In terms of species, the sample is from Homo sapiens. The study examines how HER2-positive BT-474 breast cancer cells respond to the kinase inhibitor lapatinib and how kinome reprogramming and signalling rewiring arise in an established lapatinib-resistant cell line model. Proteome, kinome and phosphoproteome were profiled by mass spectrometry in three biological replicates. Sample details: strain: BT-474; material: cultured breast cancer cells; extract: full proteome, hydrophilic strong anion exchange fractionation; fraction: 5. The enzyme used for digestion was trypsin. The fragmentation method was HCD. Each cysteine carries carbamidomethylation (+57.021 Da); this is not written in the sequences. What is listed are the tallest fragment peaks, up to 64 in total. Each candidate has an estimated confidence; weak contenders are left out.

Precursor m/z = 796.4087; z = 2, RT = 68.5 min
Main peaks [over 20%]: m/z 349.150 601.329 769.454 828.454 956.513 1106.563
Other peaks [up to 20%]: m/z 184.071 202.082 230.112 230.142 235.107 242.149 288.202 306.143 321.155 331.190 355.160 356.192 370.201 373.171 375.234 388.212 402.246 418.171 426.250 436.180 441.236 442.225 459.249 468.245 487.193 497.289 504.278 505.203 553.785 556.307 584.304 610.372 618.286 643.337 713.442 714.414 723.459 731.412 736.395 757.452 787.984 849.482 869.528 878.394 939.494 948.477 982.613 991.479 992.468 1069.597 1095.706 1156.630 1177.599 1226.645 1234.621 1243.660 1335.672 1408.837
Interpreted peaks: 288.202 is y(2), 375.234 is y(3), 504.278 is y(4), 601.329 is y(5), 714.414 is y(6), 828.454 is y(7), 956.513 is y(8), 1069.597 is y(9), 1156.630 is y(10), 1243.660 is y(11), 202.082 is b(2), 349.150 is b(3), 436.180 is b(4), 878.394 is b(8), 991.479 is b(9), 584.304 is y(5)-NH3, 939.494 is y(8)-NH3, 1226.645 is y(11)-NH3, 184.071 is b(2)-H2O, 418.171 is b(4)-H2O, 505.203 is b(5)-H2O, 618.286 is b(6)-H2O, 321.155 is a(3), 235.107 is int FS, 242.149 is int LQ, 306.143 is int AFS, 356.192 is int LQN
Candidate sequences: {"[+43.0058]-SAFSSLQNIPESLR": 0.99}
PTMs: carbamylation on the N-terminus
Formula: C68H110N20O24
Calculated mass: 1590.8002 Da
Precursor mass error: +1.7 ppm
Matched intensity: 48%
From protein: Protein Shroom3 (SHROOM3, Q8TF72)
Position in protein: 660-673
Measured neutral mass: 1590.803 Da